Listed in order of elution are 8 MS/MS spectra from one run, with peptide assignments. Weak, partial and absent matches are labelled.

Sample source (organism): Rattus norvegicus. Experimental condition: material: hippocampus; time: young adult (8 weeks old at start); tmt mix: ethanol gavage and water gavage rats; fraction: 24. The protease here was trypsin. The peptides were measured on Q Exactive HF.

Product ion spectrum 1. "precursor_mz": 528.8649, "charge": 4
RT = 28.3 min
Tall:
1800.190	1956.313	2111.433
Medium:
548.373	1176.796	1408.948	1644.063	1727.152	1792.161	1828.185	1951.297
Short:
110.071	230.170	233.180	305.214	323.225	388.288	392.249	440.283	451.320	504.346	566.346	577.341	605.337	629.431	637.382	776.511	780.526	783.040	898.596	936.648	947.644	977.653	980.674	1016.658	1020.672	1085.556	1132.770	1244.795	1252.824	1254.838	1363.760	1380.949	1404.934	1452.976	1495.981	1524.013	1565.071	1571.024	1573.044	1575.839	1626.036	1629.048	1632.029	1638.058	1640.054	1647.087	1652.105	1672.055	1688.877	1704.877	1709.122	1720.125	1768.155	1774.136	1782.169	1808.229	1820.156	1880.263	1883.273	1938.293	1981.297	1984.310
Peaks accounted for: 451.32 = y1+ +K[TMTpro] | 548.37 = y2+ +P | 980.67 = y3+ +K[TMTpro] | 1176.80 = y5+ +PV | 504.35 = b2+ +[TMTpro]-KA | 936.65 = b3+ +K[TMTpro] | 1132.77 = b5+ +PV | 1565.07 = b6+ +K[TMTpro] | 783.04 = b6++ | 305.21 = tag ion
Putative peptide: [TMTpro]-KAK[TMTpro]PVK[TMTpro]PK[TMTpro]
Conf.: fair
Competing matches: K[TMTpro]AK[TMTpro]PVK[TMTpro]PK[TMTpro] - speculative

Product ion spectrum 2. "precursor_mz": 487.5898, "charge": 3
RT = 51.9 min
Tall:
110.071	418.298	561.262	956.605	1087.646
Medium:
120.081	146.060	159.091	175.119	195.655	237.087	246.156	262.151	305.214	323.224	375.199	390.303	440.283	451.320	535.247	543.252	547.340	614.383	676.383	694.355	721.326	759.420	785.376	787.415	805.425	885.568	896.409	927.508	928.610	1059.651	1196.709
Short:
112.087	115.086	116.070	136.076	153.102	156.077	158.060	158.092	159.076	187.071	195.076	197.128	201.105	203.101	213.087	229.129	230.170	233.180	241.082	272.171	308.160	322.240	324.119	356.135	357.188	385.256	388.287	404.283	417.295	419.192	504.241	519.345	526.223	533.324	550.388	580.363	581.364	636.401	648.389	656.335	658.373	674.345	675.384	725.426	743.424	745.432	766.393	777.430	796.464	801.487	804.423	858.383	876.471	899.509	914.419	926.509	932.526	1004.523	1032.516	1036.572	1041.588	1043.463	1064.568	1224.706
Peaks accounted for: 175.12 = y1+ +R | 246.16 = y2+ +A | 375.20 = y3+ +E | 504.24 = y4+ +E | 561.26 = y5+ +G | 674.35 = y6+ +L | 785.38 = y7+ +E[Dehydrated] | 914.42 = y8+ +E | 1043.46 = y9+ +E | 418.30 = b1+ +[TMTpro]-I | 547.34 = b2+ +E | 676.38 = b3+ +E | 787.42 = b4+ +E[Dehydrated] | 158.09 = y1-NH3+ | 229.13 = y2-NH3+ | 357.19 = y3-H2O+ | 543.25 = y5-H2O+ | 656.34 = y6-H2O+ | 896.41 = y8-H2O+ | 658.37 = b3-H2O+ | 390.30 = a1+ | 519.35 = a2+ | 648.39 = a3+ | 759.42 = a4+ | 112.09 = imm. R-NH3 | 305.21 = tag ion
Putative peptide: [TMTpro]-IEEE[Dehydrated]LGEEAR
Conf.: good
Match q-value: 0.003; Taxon: Rattus norvegicus

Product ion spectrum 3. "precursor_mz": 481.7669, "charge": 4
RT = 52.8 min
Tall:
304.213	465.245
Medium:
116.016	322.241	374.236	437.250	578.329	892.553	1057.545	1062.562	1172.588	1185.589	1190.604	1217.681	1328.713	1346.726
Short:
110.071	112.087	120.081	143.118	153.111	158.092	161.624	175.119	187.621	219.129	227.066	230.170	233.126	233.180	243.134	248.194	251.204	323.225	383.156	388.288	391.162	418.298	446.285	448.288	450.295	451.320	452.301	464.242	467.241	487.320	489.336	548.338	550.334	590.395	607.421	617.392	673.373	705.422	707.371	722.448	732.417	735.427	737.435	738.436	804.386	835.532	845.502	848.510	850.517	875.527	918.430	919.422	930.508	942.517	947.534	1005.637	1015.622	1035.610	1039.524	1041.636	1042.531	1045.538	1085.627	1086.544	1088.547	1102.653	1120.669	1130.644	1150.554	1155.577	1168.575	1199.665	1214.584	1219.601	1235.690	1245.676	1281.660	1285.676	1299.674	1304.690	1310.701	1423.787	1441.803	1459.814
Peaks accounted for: 175.12 = y1+ +R | 607.42 = y2+ +K[TMTpro] | 304.21 = y2++ | 722.45 = y3+ +D | 835.53 = y4+ +I | 892.55 = y5+ +G | 1005.64 = y6+ +L | 1102.65 = y7+ +N[Ammonia-loss] | 1217.68 = y8+ +D | 1346.73 = y9+ +E | 1459.81 = y10+ +L | 465.25 = b1+ +[TMTpro]-C[Carbamidomethyl] | 578.33 = b2+ +L | 707.37 = b3+ +E | 919.42 = b5+ +DN[Ammonia-loss] | 158.09 = y1-NH3+ | 590.40 = y2-NH3+ | 705.42 = y3-NH3+ | 875.53 = y5-NH3+ | 1085.63 = y7-NH3+ | 1199.67 = y8-H2O+ | 1328.71 = y9-H2O+ | 1441.80 = y10-H2O+ | 804.39 = b4-H2O+ | 1185.59 = b8-NH3+ | 437.25 = a1+ | 550.33 = a2+ | 243.13 = internal-LE | 383.16 = internal-DN[Ammonia-loss]LG | 548.34 = internal-DK[TMTpro] | 112.09 = imm. R-NH3
Putative peptide: [TMTpro]-C[Carbamidomethyl]LEDN[Ammonia-loss]LGIDK[TMTpro]R
Conf.: fair

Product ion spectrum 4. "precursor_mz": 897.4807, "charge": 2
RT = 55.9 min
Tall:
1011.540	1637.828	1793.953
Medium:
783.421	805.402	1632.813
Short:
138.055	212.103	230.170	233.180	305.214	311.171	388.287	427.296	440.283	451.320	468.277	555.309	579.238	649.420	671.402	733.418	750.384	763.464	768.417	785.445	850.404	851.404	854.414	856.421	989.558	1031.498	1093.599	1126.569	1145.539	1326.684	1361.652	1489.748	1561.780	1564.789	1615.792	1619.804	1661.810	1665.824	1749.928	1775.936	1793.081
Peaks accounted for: 451.32 = y1+ +K[TMTpro] | 649.42 = y3+ +PT | 763.46 = y4+ +N | 1011.54 = y6+ +PE[Cation:Na] | 1126.57 = y7+ +D | 1326.68 = y9+ +SL | 468.28 = b1+ +[TMTpro]-Y | 555.31 = b2+ +S | 783.42 = b4+ +LD | 1031.50 = b6+ +PE[Cation:Na] | 1145.54 = b7+ +N | 440.28 = a1+ | 1793.95 = prec+ | 305.21 = tag ion
Putative peptide: [TMTpro]-YSLDPENPTK[TMTpro] and a sodium ion in place of a proton (+21.982 Da), position not fixed by the fragments
Conf.: good

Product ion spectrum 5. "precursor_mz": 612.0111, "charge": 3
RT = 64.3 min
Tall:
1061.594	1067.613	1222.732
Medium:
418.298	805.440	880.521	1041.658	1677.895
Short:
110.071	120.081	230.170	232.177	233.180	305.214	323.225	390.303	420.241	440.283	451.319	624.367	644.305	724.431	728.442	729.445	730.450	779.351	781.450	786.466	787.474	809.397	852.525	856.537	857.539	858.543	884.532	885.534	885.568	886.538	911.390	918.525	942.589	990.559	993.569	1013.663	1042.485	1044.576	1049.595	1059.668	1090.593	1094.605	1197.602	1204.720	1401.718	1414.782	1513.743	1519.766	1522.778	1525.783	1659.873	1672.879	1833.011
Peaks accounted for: none made
Putative peptide: unidentified

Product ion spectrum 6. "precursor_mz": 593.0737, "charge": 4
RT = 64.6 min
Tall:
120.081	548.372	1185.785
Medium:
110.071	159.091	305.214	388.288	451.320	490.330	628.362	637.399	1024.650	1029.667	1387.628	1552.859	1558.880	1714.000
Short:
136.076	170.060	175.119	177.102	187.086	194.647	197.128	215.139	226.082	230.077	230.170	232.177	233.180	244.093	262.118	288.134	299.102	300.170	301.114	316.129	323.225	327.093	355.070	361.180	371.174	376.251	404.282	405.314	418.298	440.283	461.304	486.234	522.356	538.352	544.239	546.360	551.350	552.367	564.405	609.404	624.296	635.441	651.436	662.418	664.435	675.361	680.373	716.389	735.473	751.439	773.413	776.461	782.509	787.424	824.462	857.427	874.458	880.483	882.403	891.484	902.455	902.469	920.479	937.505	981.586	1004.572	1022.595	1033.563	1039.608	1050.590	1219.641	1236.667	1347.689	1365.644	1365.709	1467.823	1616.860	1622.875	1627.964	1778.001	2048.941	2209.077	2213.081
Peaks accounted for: 451.32 = y1+ +K[TMTpro] | 548.37 = y2+ +P | 662.42 = y3+ +N | 776.46 = y4+ +N | 891.48 = y5+ +D | 1004.57 = y6+ +I | 490.33 = b2+ +K[TMTpro]G | 637.40 = b3+ +F | 751.44 = b4+ +N | 880.48 = b5+ +E | 937.51 = b6+ +G | 1050.59 = b7+ +L | 1236.67 = b8+ +W | 1365.71 = b9+ +E | 874.46 = y5-NH3+ | 920.48 = b6-NH3+ | 1033.56 = b7-NH3+ | 1219.64 = b8-NH3+ | 1347.69 = b9-H2O+ | 902.46 = b13-H2O++ | 405.31 = a1+ | 609.40 = a3+ | 1022.60 = a7+ | 226.08 = internal-NE-H2O | 230.08 = internal-DN | 244.09 = internal-NE | 262.12 = internal-FN | 288.13 = internal-WE-CO | 300.17 = internal-LW | 301.11 = internal-NEG | 316.13 = internal-WE | 486.23 = internal-EGLW | 544.24 = internal-WEID | 120.08 = imm. F | 159.09 = imm. W | 305.21 = tag ion
Putative peptide: K[TMTpro]GFNEGLWEIDNNPK[TMTpro]
Conf.: fair
Competing matches: [TMTpro]-KGFNEGLWEIDNNPK[TMTpro] - speculative
Taxon: Rattus norvegicus

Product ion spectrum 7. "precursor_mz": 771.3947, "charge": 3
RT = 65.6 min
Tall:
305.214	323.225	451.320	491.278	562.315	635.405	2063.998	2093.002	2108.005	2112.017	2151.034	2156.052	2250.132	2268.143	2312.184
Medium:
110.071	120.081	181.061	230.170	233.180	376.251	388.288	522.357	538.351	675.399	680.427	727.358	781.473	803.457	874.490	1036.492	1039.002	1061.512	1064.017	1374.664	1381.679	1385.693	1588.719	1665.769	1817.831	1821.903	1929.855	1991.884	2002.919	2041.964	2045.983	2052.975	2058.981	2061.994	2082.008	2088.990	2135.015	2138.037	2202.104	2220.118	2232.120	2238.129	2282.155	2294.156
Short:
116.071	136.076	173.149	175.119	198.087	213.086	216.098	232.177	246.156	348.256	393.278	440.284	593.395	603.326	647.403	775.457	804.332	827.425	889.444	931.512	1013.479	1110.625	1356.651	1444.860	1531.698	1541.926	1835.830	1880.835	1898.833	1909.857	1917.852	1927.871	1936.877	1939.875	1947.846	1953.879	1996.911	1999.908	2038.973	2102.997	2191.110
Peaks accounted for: 451.32 = y1+ +K[TMTpro] | 522.36 = y2+ +A | 593.40 = y3+ +A | 680.43 = y4+ +S | 781.47 = y5+ +T | 1821.90 = y15+ | 376.25 = b1+ +[TMTpro]-A | 491.28 = b2+ +D | 562.32 = b3+ +A | 675.40 = b4+ +L | 803.46 = b5+ +Q | 874.49 = b6+ +A | 931.51 = b7+ +G | 1531.70 = b12+ | 348.26 = a1+ | 647.40 = a4+ | 120.08 = imm. F | 305.21 = tag ion
Putative peptide: [TMTpro]-ADALQAGASQFETSAAK[TMTpro] + a calcium ion in place of two protons (+37.947 Da) (site open)
Conf.: good

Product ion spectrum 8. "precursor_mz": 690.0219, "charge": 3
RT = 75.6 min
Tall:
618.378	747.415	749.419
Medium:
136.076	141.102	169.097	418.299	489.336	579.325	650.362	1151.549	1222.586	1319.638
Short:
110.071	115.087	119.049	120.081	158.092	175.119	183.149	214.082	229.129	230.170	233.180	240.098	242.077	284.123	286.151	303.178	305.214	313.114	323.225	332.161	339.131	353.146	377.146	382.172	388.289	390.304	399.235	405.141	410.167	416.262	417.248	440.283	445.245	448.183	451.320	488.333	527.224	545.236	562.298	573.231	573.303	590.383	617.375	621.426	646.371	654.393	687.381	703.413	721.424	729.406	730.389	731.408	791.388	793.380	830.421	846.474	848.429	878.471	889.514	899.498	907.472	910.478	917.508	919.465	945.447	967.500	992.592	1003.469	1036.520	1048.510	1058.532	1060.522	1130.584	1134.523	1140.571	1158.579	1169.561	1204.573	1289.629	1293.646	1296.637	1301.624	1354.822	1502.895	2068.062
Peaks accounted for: 175.12 = y1+ +R | 303.18 = y3+ +GA | 416.26 = y4+ +L | 579.33 = y5+ +Y | 650.36 = y6+ +A | 747.42 = y7+ +P | 910.48 = y8+ +Y | 967.50 = y9+ +G | 1036.52 = y10+ +S[Dehydrated] | 1151.55 = y11+ +D | 1222.59 = y12+ +A | 1319.64 = y13+ +P | 418.30 = b1+ +[TMTpro]-L | 489.34 = b2+ +A | 618.38 = b3+ +E | 749.42 = b4+ +M | 846.47 = b5+ +P | 917.51 = b6+ +A | 1158.58 = b9+ +DS[Dehydrated]G | 158.09 = y1-NH3+ | 229.13 = y2-NH3+ | 286.15 = y3-NH3+ | 399.24 = y4-NH3+ | 562.30 = y5-NH3+ | 730.39 = y7-NH3+ | 1134.52 = y11-NH3+ | 1204.57 = y12-H2O+ | 1301.62 = y13-H2O+ | 731.41 = b4-H2O+ | 899.50 = b6-H2O+ | 1140.57 = b9-H2O+ | 390.30 = a1+ | 590.38 = a3+ | 721.42 = a4+ | 889.51 = a6+ | 1130.58 = a9+ | 2068.06 = prec+ | 141.10 = internal-PA-CO | 169.10 = internal-PA | 242.08 = internal-DS[Dehydrated]G | 284.12 = internal-PAD | 313.11 = internal-ADS[Dehydrated]G | 332.16 = internal-YPA | 353.15 = internal-PADS[Dehydrated] | 405.14 = internal-DS[Dehydrated]GY | 410.17 = internal-PADS[Dehydrated]G | 445.25 = internal-PAYL | 573.23 = internal-PADS[Dehydrated]GY | 573.30 = internal-PAYLGA | 136.08 = imm. Y | 305.21 = tag ion
Putative peptide: [TMTpro]-LAEMPADS[Dehydrated]GYPAYLGAR
Conf.: good
Competing matches: [TMTpro]-LAEMPAD[Dehydrated]SGYPAYLGAR - speculative
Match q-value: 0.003; Taxon: Rattus norvegicus